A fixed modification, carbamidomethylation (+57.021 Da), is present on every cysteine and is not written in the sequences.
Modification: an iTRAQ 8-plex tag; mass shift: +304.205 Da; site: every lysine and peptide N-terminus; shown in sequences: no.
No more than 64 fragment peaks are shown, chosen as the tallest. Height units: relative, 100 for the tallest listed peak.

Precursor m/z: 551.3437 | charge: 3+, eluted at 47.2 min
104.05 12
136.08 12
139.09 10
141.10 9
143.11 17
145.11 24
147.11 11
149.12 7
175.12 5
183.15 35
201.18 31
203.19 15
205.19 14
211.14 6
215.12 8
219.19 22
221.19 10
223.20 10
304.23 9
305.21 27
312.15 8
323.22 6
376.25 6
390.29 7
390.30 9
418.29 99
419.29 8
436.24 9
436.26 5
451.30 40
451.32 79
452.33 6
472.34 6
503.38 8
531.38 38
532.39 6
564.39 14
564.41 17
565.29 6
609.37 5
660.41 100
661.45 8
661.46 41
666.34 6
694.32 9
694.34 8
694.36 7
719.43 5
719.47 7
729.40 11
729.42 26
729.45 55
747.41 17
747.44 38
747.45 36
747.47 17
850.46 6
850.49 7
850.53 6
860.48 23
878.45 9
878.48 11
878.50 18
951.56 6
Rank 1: LLESMIPIK
Reliability: firm
Modified residues: only the fixed ones
Elemental formula: C62[13C]14H134N16[15N]2O19S
Calculated mass: 1651.0204 Da
Precursor mass error: -6.7 ppm
Share of listed intensity explained: 47%
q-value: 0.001
From protein: Protein YIPF3 (YIPF3, A0ABI7ZBW9)
Observed mass: 1651.009 Da
Fragment assignments:
104.05: imm. M
183.15: int IP-CO
211.14: int IP
390.30: a1
418.29: b1
451.32: y1
503.38: a2
531.38: b2
564.41: y2
660.41: b3
661.45: y3
729.45: b4-H2O
747.45: b4
860.48: b5-H2O
878.50: b5

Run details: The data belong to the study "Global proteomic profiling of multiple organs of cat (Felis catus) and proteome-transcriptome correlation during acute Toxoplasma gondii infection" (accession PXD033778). Organism: Felis catus. The sample: time: 7 days post-infection. The digesting enzyme was trypsin. Data acquired on TripleTOF 5600.